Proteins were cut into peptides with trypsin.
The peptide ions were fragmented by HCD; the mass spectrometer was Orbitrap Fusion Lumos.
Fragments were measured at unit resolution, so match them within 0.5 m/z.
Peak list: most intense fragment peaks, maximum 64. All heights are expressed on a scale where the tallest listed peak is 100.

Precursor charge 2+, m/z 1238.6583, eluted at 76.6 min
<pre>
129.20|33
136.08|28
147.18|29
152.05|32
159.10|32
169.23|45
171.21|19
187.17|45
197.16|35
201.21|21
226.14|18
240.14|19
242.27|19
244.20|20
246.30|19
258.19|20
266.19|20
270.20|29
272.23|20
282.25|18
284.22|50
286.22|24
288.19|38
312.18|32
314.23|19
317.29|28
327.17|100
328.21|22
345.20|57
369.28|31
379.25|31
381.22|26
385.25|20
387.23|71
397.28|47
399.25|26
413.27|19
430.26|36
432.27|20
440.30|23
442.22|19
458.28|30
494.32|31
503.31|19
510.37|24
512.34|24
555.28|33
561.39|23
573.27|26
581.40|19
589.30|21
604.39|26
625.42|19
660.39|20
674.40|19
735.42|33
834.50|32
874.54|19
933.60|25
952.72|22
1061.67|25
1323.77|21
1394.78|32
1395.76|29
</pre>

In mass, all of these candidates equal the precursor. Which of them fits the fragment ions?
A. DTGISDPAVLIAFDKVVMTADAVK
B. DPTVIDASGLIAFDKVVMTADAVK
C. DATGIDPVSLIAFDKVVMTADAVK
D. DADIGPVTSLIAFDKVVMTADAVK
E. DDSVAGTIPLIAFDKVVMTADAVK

Option: C; peptide: DATGIDPVSLIAFDKVVMTADAVK.

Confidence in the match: confident
Assigned peaks: y1-H2O (129.20), y1 (147.18), a2 (159.10), b2 (187.17), y2 (246.30), b3-H2O (270.20), b3 (288.19), y3 (317.29), b4-H2O (327.17), b4 (345.20), a5 (430.26), y4 (432.27), b5-H2O (440.30), b5 (458.28), y5 (503.31), b6-H2O (555.28), b6 (573.27), y6 (604.39), y7 (735.42), y8 (834.50), y9 (933.60), y18++ (952.72), y10 (1061.67), y12 (1323.77), y13 (1394.78), y13 isotope (1395.76)